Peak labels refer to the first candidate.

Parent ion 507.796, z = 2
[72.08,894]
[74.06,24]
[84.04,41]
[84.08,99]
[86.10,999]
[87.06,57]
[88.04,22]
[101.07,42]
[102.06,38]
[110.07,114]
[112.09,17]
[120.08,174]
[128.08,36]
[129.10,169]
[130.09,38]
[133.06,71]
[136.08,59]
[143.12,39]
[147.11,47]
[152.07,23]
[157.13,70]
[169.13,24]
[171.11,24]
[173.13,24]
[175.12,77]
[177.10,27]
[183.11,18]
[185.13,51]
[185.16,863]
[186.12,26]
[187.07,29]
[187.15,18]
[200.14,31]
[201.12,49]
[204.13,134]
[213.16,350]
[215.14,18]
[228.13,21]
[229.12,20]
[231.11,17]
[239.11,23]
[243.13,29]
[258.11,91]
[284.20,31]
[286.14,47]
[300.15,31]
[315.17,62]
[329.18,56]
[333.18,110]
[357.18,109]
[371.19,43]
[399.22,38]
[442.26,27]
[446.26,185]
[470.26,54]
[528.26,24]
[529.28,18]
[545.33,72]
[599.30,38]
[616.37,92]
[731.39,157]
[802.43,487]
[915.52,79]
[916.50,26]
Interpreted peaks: 147.11 (y1), 204.13 (y2), 333.18 (y3), 446.26 (y4), 545.33 (y5), 616.37 (y6), 731.39 (y7), 802.43 (y8), 915.52 (y9), 213.16 (b2), 284.20 (b3), 399.22 (b4), 470.26 (b5), 129.10 (y1-H2O), 130.09 (y1-NH3), 186.12 (y2-H2O), 315.17 (y3-H2O), 185.16 (a2), 442.26 (a5), 143.12 (int. AV-CO), 157.13 (int. LA-CO), 171.11 (int. AV), 185.13 (int. LA), 187.07 (int. AD), 215.14 (int. LE-CO), 243.13 (int. LE), 258.11 (int. ADA), 286.14 (int. DAV), 300.15 (int. LAD), 357.18 (int. ADAV), 371.19 (int. LADA), 72.08 (immonium V), 84.04 (immonium E-H2O), 84.08 (immonium K-NH3), 86.10 (immonium L/I), 88.04 (immonium D), 102.06 (immonium E)
Peptide candidates:
  VLADAVLEGK (0.99)
Modifications: none | Chemical formula: C45H79N11O15 | Backbone bonds with an ion: 9 of 9 | Order taken from the database: none

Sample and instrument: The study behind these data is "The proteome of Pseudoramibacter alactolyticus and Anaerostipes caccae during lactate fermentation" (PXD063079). Species listed for the study: Anaerostipes caccae and Pseudoramibacter alactolyticus. Sample conditions: material: cells; time: mid-exponential phase. The protease here was trypsin. Spectra from Q Exactive, fragmentation method HCD.